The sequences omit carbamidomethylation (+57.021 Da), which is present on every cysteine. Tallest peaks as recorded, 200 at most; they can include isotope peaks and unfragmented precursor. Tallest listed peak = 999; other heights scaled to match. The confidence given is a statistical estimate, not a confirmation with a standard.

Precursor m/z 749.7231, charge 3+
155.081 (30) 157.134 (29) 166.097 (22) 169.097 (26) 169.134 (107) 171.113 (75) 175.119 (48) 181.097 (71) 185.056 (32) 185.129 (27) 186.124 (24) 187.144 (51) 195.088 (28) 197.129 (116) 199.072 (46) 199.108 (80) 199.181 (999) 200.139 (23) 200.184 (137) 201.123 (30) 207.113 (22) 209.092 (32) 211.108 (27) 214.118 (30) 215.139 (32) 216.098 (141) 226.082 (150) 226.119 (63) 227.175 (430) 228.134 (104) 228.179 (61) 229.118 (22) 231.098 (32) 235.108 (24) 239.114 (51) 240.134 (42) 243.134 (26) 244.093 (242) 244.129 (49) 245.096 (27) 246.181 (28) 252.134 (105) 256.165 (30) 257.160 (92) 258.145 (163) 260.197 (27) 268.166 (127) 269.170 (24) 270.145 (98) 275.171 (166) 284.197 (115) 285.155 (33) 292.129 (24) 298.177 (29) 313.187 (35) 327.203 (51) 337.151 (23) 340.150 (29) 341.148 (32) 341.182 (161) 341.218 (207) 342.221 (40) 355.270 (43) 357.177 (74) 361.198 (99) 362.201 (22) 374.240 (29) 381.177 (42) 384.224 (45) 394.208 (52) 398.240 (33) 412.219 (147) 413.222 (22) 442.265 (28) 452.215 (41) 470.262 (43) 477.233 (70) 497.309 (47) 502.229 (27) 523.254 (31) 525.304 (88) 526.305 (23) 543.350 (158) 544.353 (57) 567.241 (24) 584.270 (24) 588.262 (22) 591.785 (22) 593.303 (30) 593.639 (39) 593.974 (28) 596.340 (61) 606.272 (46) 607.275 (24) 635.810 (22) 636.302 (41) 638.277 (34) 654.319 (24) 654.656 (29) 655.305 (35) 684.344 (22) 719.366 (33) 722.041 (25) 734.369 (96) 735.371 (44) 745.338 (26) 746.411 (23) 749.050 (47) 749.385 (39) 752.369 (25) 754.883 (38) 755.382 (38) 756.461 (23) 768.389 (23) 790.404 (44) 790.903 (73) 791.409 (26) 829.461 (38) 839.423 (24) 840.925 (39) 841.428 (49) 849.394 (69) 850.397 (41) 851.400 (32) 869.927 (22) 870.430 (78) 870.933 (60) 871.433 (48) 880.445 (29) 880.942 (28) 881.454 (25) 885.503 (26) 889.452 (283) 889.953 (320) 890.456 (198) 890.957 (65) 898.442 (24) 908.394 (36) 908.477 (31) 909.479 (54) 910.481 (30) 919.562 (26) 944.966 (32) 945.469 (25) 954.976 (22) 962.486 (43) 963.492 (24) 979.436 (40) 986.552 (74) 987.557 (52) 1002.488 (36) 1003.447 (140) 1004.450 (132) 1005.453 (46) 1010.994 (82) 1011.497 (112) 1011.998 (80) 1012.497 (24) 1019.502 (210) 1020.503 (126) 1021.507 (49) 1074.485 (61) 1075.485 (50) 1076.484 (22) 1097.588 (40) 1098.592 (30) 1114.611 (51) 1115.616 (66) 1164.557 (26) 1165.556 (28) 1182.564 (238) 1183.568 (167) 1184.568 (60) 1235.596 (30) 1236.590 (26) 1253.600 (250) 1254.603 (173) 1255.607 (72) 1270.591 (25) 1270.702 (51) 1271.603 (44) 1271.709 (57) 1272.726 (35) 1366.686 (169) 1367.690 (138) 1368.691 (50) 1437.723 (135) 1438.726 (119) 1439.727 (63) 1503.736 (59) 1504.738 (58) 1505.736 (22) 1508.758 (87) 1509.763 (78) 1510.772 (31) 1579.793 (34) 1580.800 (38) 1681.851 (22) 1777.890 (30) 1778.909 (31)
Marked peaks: 275.171 (y2) | 477.233 (y4) | 606.272 (y5) | 734.369 (y6) | 849.394 (y7) | 962.486 (y8) | 1019.502 (y9) | 1182.564 (y10) | 591.785 (y10++) | 1253.600 (y11) | 1366.686 (y12) | 1437.723 (y13) | 719.366 (y13++) | 1508.758 (y14) | 754.883 (y14++) | 1579.793 (y15) | 790.404 (y15++) | 840.925 (y16++) | 1777.890 (y17) | 889.452 (y17++) | 1010.994 (y19++) | 227.175 (b2) | 341.218 (b3) | 470.262 (b4) | 257.160 (y2-H2O) | 258.145 (y2-NH3) | 588.262 (y5-H2O) | 1164.557 (y10-H2O) | 1235.596 (y11-H2O) | 880.445 (y17-H2O++) | 944.966 (y18-H2O++) | 199.181 (a2) | 442.265 (a4) | 157.134 (int(AL-CO)) | 171.113 (int(GL)) | 181.097 (int(PT-H2O)) | 185.129 (int(AL)) | 199.108 (int(PT)) | 200.139 (int(IN-CO)) | 201.123 (int(LD-CO)) | 207.113 (int(AY-CO)) | 214.118 (int(AAA)) | 216.098 (int(NE-CO)) | 226.082 (int(NE-H2O)) | 228.134 (int(IN)) | 229.118 (int(LD)) | 235.108 (int(AY)) | 244.093 (int(NE)) | 244.129 (int(DK)) | 252.134 (int(PTA-H2O)) | 256.165 (int(AAL)) | 270.145 (int(PTA)) | 292.129 (int(AYG)) | 327.203 (int(AAAL)) | 341.148 (int(NEP)) | 341.182 (int(PTAA)) | 357.177 (int(INE)) | 412.219 (int(PTAAA)) | 525.304 (int(PTAAAL)) | 200.184 (a2 M+1) | 228.179 (b2 M+1) | 245.096 (int(NE) M+1) | 342.221 (b3 M+1) | 413.222 (int(PTAAA) M+1) | 526.305 (int(PTAAAL) M+1) | 607.275 (y5 M+1) | 735.371 (y6 M+1) | 755.382 (y14++ M+1) | 790.903 (y15++ M+1) | 791.409 (y15++ M+2) | 841.428 (y16++ M+1) | 850.397 (y7 M+1) | 851.400 (y7 M+2) | 880.942 (y17-H2O++ M+1) | 889.953 (y17++ M+1) | 890.456 (y17++ M+2) | 890.957 (y17++ M+3) | 945.469 (y18-H2O++ M+1) | 963.492 (y8 M+1) | 1011.497 (y19++ M+1) | 1011.998 (y19++ M+2) | 1012.497 (y19++ M+3) | 1020.503 (y9 M+1) | 1021.507 (y9 M+2) | 1165.556 (y10-H2O M+1) | 1183.568 (y10 M+1) | 1184.568 (y10 M+2) | 1236.590 (y11-H2O M+1) | 1254.603 (y11 M+1) | 1255.607 (y11 M+2) | 1367.690 (y12 M+1) | 1368.691 (y12 M+2) | 1438.726 (y13 M+1) | 1439.727 (y13 M+2) | 1509.763 (y14 M+1) | 1510.772 (y14 M+2) | 1580.800 (y15 M+1)
Assignment: IINEPTAAALAYGLDKESDQK
Confidence: 0.99
Formula: C98H159N25O35
Monoisotopic mass: 2246.1430 Da
Error: +2.0 ppm
Backbone bonds with an ion: 17 of 20
Protein match: Chaperone protein DnaK (dnaK, A3DF25)
Species: Acetivibrio thermocellus
Observed mass: 2246.147 Da

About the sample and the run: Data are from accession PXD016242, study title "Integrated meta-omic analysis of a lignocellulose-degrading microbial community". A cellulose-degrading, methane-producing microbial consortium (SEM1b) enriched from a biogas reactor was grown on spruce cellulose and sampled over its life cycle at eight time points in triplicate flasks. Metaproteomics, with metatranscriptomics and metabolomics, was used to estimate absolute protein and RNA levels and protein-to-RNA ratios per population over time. Sample details: organism: SEM1b microbial consortium (Ruminiclostridium thermocellum, Coprothermobacter proteolyticus, Methanothermobacter thermautotrophicus and others); material: cells from culture; medium: spruce cellulose medium; time: 23 h. Proteolytic enzyme: trypsin. Fragment spectra were generated by HCD and measured on Q Exactive.